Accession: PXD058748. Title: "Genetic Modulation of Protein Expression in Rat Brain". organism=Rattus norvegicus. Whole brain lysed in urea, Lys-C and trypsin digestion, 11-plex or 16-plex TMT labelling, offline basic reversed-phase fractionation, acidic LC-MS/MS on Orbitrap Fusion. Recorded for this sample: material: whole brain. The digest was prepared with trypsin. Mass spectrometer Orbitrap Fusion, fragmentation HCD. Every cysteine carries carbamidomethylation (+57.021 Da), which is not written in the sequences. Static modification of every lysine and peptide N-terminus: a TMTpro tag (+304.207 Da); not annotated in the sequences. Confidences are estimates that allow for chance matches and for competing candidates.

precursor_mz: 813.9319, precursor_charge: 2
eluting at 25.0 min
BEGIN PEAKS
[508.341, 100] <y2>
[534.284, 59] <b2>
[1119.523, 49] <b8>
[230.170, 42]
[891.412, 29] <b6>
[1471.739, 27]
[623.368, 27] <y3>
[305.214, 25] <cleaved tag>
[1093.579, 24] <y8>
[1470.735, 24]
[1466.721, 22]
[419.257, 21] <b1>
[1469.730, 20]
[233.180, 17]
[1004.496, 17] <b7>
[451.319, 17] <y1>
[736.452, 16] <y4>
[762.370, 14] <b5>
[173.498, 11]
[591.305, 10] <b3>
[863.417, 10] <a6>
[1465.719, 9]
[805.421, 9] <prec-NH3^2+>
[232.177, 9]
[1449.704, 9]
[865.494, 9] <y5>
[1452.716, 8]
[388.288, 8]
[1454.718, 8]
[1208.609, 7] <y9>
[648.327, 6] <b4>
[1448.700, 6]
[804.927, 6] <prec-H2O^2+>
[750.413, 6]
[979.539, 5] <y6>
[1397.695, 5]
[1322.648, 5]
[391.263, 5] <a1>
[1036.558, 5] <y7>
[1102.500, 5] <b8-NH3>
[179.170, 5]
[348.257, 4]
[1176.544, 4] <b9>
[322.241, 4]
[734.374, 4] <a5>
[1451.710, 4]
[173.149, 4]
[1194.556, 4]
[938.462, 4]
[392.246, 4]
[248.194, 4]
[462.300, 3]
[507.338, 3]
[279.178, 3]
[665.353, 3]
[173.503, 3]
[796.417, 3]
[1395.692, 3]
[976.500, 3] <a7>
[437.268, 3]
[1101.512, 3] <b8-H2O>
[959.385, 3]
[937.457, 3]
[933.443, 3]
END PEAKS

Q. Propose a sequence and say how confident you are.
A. NDGGNELDGK (confident)

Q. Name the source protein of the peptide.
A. Lipopolysaccharide-responsive and beige-like anchor protein (Lrba, A0A0G2JYR4), residues 1682 to 1691.

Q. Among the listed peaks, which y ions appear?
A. y1, y2, y3, y4, y5, y6, y7, y8 and y9.

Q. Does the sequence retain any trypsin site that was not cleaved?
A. No.